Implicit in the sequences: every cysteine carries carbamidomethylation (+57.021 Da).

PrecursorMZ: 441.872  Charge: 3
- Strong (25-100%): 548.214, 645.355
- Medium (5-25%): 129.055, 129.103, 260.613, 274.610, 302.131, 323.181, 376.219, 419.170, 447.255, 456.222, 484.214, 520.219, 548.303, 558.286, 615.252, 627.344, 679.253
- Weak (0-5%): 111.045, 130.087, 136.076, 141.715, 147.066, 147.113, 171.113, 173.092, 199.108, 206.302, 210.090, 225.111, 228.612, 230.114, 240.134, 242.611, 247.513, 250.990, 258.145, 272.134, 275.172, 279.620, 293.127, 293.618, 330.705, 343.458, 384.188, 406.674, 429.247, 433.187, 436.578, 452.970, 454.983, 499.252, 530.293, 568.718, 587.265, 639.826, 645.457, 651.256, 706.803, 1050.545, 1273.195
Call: DRM(+15.99)EMPTATQK (very high)
Explained intensity: 76%
From protein: Ropporin-1-like protein (ROPN1L, Q96C74)
Position in protein: 59-69
Neutral mass: 1322.594 Da
Residues whose order the peaks leave open: D1-R2
Fragment annotation:
m/z 548.214: b4
m/z 645.355: y6
m/z 679.253: b5
m/z 627.344: y6-H2O
m/z 323.181: y6^2
m/z 548.303: y5
m/z 484.214: b4-CH4SO
m/z 274.610: b4^2
m/z 447.255: y4
m/z 520.219: a4
m/z 376.219: y3
m/z 419.170: b3
m/z 615.252: b5-CH4SO
m/z 129.103: y1-H2O
m/z 499.252: int. PTATQ
m/z 258.145: y2-NH3
m/z 433.187: int. RM(+15.99)E
m/z 530.293: y5-H2O
m/z 171.113: int. PT-CO
m/z 275.172: y2
m/z 230.114: int. TQ
m/z 651.256: a5
m/z 130.087: y1-NH3
m/z 147.113: y1
m/z 429.247: y4-H2O
m/z 210.090: b3^2
m/z 199.108: int. PT
m/z 272.134: b2
m/z 173.092: int. TA

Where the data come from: In terms of species, the sample is from Homo sapiens. Proteins were subjected to digestion with trypsin. The method of fragmentation was HCD.